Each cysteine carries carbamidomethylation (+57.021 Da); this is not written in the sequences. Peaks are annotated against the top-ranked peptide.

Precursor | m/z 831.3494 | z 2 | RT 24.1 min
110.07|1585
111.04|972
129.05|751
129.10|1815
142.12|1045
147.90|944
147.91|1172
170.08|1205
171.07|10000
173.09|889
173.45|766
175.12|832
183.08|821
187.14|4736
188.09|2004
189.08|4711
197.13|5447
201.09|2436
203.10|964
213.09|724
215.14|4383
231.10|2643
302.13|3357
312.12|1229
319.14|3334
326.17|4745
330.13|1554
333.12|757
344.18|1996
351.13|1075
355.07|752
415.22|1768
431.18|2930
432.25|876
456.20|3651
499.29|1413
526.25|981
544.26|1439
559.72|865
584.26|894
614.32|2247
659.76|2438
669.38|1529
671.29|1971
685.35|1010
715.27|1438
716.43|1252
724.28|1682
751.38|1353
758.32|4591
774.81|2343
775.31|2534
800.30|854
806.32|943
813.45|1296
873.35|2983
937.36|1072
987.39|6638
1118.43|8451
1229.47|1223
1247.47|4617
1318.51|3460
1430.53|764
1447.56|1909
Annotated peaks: 319.14 -> y2, 456.20 -> y3, 584.26 -> y4, 671.29 -> y5, 758.32 -> y6, 873.35 -> y7, 987.39 -> y8, 1118.43 -> y9, 559.72 -> y9^2, 1247.47 -> y10, 1318.51 -> y11, 659.76 -> y11^2, 1447.56 -> y12, 724.28 -> y12^2, 774.81 -> y13^2, 215.14 -> b2, 344.18 -> b3, 415.22 -> b4, 544.26 -> b5, 1229.47 -> y10-H2O, 1430.53 -> y12-NH3, 715.27 -> y12-H2O^2, 197.13 -> b2-H2O, 326.17 -> b3-H2O, 526.25 -> b5-H2O, 187.14 -> a2, 173.09 -> internal EA-CO, 183.08 -> internal EA-H2O, 201.09 -> internal EA, 203.10 -> internal TE-CO, 213.09 -> internal TE-H2O, 231.10 -> internal TE, 302.13 -> internal TEA, 312.12 -> internal EAE-H2O, 330.13 -> internal EAE, 431.18 -> internal TEAE, 110.07 -> imm(H), 775.31 -> y13^2 13C
Sequence: ITEAEMNDSSQHHY 99%
Molecular formula: C68H100N20O27S | Theoretical neutral mass: 1660.6787 Da | Intensity explained: 70% | Cleavages seen: 12 of 13 | Protein match: Cytochrome d ubiquinol oxidase subunit II (cydB, A0AA86AM49) | Location: 364-377 | Species: Sulfurospirillum multivorans | Neutral mass: 1660.684 Da

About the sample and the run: Organisms in this study: Sulfurospirillum multivorans and Sulfurospirillum cavolei NBRC 109482. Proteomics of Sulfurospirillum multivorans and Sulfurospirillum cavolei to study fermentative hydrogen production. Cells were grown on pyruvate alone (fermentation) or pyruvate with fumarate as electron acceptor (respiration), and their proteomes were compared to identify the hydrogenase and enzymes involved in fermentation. Experimental condition: material: cells; extract: crude extract, short SDS gel cleanup. Peptides were produced with trypsin as the protease. Spectra from Orbitrap Fusion, fragmentation method HCD.